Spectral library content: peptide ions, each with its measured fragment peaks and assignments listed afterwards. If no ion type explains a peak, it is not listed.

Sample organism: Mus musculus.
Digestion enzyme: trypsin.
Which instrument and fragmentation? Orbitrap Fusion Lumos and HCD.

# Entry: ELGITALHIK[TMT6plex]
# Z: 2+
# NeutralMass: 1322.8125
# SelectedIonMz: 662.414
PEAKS
143.118 0.117 int LG-CO
171.113 0.031 int LG
173.092 0.040 int TA
215.139 0.282 a2
223.155 0.096 int LH-CO
225.123 0.349 b2-H2O
230.170 0.202 intact tag
243.134 0.097 b2
251.150 0.119 int LH
268.166 0.024 int ITA-H2O
272.161 0.074 a3
282.145 0.060 b3-H2O
286.176 0.037 int ITA
300.155 0.231 b3
322.188 0.059 int ALH
343.198 0.056 int GITA
364.234 0.025 int LHI
376.276 0.978 y1
385.245 0.068 a4
405.774 0.033 y5++
413.240 0.023 b4
423.235 0.082 int TALH
456.298 0.075 y6++
489.360 0.950 y2
496.277 0.098 b5-H2O
541.350 0.039 y8++
557.329 0.026 a6
567.314 0.069 b6-H2O
585.324 0.065 b6
597.893 0.027 y9++
626.419 1.000 y3
653.409 0.057 prec-H2O++
739.503 0.405 y4
807.472 0.023 a8
810.540 0.290 y5
817.456 0.027 b8-H2O
835.466 0.043 b8
893.575 0.031 y6-H2O
911.587 0.438 y6
1081.692 0.116 y8
END
P(correct): 99%

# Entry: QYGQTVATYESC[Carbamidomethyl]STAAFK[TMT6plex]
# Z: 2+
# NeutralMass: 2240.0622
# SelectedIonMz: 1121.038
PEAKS
136.076 0.223 Y immonium
173.128 0.072 int TV-CO
186.087 0.274 int GQ
201.123 0.070 int TV
212.103 0.147 int QT-H2O
230.113 0.070 int QT
230.170 0.397 intact tag
264.134 0.256 a2
269.125 0.302 int GQT-H2O
274.119 0.161 b2-H2O
275.103 0.235 b2-NH3
287.135 0.135 int GQT
292.129 0.155 b2
331.140 0.099 b3-H2O
332.124 0.085 b3-NH3
349.151 0.445 b3
376.276 0.845 y1
459.199 0.170 b4-H2O
460.183 0.197 b4-NH3
523.345 1.000 y2
560.247 0.105 b5-H2O
561.231 0.343 b5-NH3
594.382 0.895 y3
659.315 0.085 b6-H2O
665.419 0.657 y4
766.466 0.422 y5
853.498 0.490 y6
1013.529 0.415 y7
1082.552 0.082 y8-H2O
1100.561 0.875 y8
1112.034 0.084 prec-H2O++
1211.593 0.171 y9-H2O
1229.604 0.701 y9
1392.667 0.646 y10
1475.704 0.089 y11-H2O
1493.714 0.607 y11
1546.740 0.129 y12-H2O
1564.752 0.812 y12
1663.821 0.179 y13
1764.867 0.104 y14
END
P(correct): 99%

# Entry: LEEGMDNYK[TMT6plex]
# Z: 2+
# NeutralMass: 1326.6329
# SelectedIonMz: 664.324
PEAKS
136.076 0.046 Y immonium
161.074 0.045 int GM-CO
169.061 0.045 int EG-H2O
187.071 0.082 int EG
189.069 0.033 int GM
215.139 0.692 a2
230.077 0.033 int DN
230.170 0.411 intact tag
231.097 0.051 int EE-CO
241.082 0.123 int EE-H2O
243.134 0.428 b2
247.075 0.036 int MD
259.093 0.065 int EE
298.104 0.093 int EEG-H2O
300.101 0.134 int EGM-H2O
304.096 0.032 int GMD
316.114 0.097 int EEG
318.112 0.041 int EGM
361.118 0.026 int MDN
376.276 1.000 y1
429.199 0.031 b4
433.139 0.048 int EGMD
521.329 0.026 y2-H2O
539.339 0.730 y2
636.356 0.175 y3-NH3
653.382 0.800 y3
750.398 0.055 y4-H2O
751.382 0.224 y4-NH3
768.409 0.855 y4
882.424 0.026 y5-NH3
899.449 0.219 y5
938.460 0.030 y6-H2O
939.444 0.060 y6-NH3
956.470 0.501 y6
1067.503 0.130 y7-H2O
1068.486 0.046 y7-NH3
1085.513 0.273 y7
1196.545 0.040 y8-H2O
1214.553 0.042 y8
END
P(correct): 99%

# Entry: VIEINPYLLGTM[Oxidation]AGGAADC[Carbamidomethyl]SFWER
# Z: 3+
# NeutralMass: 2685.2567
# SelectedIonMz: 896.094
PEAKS
120.081 0.221 F immonium
136.076 0.437 Y immonium
175.119 0.310 y1
185.165 0.597 a2
212.103 0.092 int NP
213.160 0.413 b2
215.139 0.137 int IE-CO
233.128 0.234 int PY-CO
243.134 0.149 int IE
261.123 0.361 int PY
304.162 0.134 y2
342.202 0.432 b3
374.208 0.261 int PYL
375.166 0.186 int NPY
473.214 0.101 y3-NH3
488.251 0.133 int INPY
490.241 0.191 y3
569.330 0.090 b5
637.309 0.202 y4
724.341 0.255 y5
829.445 0.106 b7
884.372 0.930 y6
942.529 0.115 b8
999.399 0.569 y7
1070.436 0.746 y8
1141.473 0.311 y9
1198.494 0.571 y10
1255.516 1.000 y11
1326.552 0.819 y12
1409.591 0.145 y13-CH4SO
1510.634 0.093 y14-CH4SO
1567.656 0.419 y15-CH4SO
1680.744 0.150 y16-CH4SO
END
P(correct): 99%

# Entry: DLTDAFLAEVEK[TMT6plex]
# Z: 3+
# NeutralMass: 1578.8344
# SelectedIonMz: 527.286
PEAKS
120.081 0.133 F immonium
157.133 0.023 int LA-CO
173.092 0.028 int AE-CO
185.128 0.025 int LA
189.087 0.018 int TD-CO
191.118 0.041 int AF-CO
201.087 0.072 int AE
201.123 0.688 a2
217.082 0.117 int TD
219.113 0.041 int AF
229.118 0.133 b2
230.170 0.146 intact tag
233.165 0.047 int FL-CO
244.157 0.061 y2-H2O++
261.160 0.035 int FL
270.109 0.018 int TDA-H2O
288.119 0.165 int TDA
300.156 0.029 int AEV
312.155 0.035 b3-H2O
314.171 0.021 int LAE
330.166 0.045 b3
332.197 0.046 int AFL
334.140 0.089 int DAF
376.276 0.574 y1
401.203 0.028 int LTDA
427.182 0.033 b4-H2O
435.188 0.046 int TDAF
445.193 0.031 b4
447.224 0.043 int DAFL
487.308 0.138 y2-H2O
488.235 0.022 a5
498.220 0.055 b5-H2O
505.318 1.000 y2
516.230 0.095 b5
604.387 0.434 y3
635.304 0.023 a6
645.288 0.087 b6-H2O
663.298 0.068 b6
715.418 0.110 y4-H2O
733.429 0.238 y4
758.371 0.037 b7-H2O
776.381 0.022 b7
804.466 0.249 y5
829.408 0.021 b8-H2O
917.549 0.073 y6
END
P(correct): 99%